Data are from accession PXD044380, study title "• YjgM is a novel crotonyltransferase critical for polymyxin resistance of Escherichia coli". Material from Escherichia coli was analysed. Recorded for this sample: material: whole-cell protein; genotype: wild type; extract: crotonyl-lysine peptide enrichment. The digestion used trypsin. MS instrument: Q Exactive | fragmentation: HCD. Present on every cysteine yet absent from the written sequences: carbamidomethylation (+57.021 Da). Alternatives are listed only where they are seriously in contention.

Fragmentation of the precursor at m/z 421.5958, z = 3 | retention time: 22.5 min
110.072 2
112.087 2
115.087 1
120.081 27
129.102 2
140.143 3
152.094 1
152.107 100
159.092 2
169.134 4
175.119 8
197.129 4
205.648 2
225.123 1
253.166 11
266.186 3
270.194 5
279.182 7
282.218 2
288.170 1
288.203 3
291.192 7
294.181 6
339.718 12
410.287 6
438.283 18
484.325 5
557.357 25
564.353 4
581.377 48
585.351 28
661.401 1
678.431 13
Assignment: LRPAFPPK[+68.0262]IR, 0.99
Elemental formula: C61H99N17O12 | Precursor error: -0.3 ppm | Share of listed intensity explained: 63% | Backbone bonds with an ion: 7 of 9 | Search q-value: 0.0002 | Protein's organism: Escherichia coli | Measured neutral mass: 1261.766 Da | Order not fixed by the main ion series: L1-R2, P3-A4
Peak labels: 175.119 (y1 +R); 288.203 (y2 +I); 484.325 (y3 +K[+68.0262]); 581.377 (y4 +P); 291.192 (y4^2); 678.431 (y5 +P); 339.718 (y5^2); 270.194 (b2 +LR); 438.283 (b4 +PA); 585.351 (b5 +F); 564.353 (y4-NH3); 661.401 (y5-NH3); 253.166 (b2-NH3); 410.287 (a4); 557.357 (a5); 266.186 (internal PK[+68.0262]-CO); 294.181 (internal PK[+68.0262]); 112.087 (R-NH3 immonium); 120.081 (F immonium)